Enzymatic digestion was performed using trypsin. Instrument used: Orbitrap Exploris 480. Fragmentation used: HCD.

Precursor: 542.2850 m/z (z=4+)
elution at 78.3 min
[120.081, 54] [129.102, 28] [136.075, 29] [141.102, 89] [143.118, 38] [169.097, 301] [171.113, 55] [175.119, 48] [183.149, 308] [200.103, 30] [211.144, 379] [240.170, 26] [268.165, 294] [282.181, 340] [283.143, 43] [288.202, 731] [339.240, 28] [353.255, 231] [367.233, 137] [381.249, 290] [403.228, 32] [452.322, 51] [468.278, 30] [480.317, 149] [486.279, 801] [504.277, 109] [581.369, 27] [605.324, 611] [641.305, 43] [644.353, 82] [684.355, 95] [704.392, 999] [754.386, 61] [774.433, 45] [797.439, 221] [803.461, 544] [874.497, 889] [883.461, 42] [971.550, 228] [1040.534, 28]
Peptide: HPYTAALLSATPIADPDREK
Match confidence: possible
Other possibilities: none
Fragment ions: 1040.53 y9+, 641.31 b6+, 754.39 b7+, 704.39 b14++, 129.10 y1-H2O+, 504.28 b10-H2O++, 136.08 imm. Y
Likely co-fragmented peptide: LPAVVTTDLR [z=2] - 175.12 y1+, 211.14 b2+, 282.18 b3+, 288.20 y2+, 381.25 b4+, 403.23 y3+, 480.32 b5+, 581.37 b6+, 605.32 y5+, 797.44 b8+, 803.46 y7+, 874.50 y8+, 971.55 y9+